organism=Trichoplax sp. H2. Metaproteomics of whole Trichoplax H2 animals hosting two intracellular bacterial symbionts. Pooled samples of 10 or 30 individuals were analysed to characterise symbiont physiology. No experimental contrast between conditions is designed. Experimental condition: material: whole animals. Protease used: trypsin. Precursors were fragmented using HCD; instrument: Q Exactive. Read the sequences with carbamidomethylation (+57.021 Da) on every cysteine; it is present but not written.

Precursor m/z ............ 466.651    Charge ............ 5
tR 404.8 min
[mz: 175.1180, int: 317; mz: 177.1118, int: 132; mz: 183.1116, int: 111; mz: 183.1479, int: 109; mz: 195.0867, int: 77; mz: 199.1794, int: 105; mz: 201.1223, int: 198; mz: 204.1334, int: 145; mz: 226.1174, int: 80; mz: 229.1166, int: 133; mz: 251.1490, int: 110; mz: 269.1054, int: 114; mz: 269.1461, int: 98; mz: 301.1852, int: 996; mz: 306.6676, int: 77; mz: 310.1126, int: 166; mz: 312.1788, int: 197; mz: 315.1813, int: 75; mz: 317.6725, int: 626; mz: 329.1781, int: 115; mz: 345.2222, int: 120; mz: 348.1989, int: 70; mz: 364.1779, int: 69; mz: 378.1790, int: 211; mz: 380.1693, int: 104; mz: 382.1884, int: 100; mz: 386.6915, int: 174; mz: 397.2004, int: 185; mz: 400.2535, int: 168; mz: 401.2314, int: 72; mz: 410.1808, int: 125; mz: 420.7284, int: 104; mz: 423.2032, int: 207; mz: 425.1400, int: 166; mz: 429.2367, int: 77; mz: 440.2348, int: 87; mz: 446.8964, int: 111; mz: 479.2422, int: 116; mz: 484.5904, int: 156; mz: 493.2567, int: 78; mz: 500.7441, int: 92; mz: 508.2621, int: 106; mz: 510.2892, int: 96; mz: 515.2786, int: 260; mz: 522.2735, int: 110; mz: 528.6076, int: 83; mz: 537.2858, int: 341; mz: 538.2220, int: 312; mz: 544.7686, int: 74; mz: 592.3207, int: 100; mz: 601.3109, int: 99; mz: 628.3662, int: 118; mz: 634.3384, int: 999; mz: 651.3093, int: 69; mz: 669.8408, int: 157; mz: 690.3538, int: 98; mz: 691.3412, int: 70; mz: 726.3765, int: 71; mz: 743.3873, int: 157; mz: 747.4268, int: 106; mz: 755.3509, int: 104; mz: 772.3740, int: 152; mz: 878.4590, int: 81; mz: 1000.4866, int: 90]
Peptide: LDGHDLPDKLPIHMIPPQHR (near certain)
Elemental formula: C104H165N31O28S; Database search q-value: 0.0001; Stretches of unproven order: L1-D2, G3-D5, P7-P11
Explained peaks:
175.1180 y1+
312.1788 y2+
440.2348 y3+
537.2858 y4+
269.1461 y4++
634.3384 y5+
317.6725 y5++
747.4268 y6+
878.4590 y7+
508.2621 y8++
229.1166 b2+
538.2220 b5+
651.3093 b6+
601.3109 b11++
726.3765 b13++
484.5904 b13+++
201.1223 a2+
195.0867 int. GH
226.1174 int. PQ
251.1490 int. IH
269.1054 int. HM
310.1126 int. DGH
348.1989 int. PIH
382.1884 int. IHM
425.1400 int. DGHD
479.2422 int. PIHM
592.3207 int. PIHMI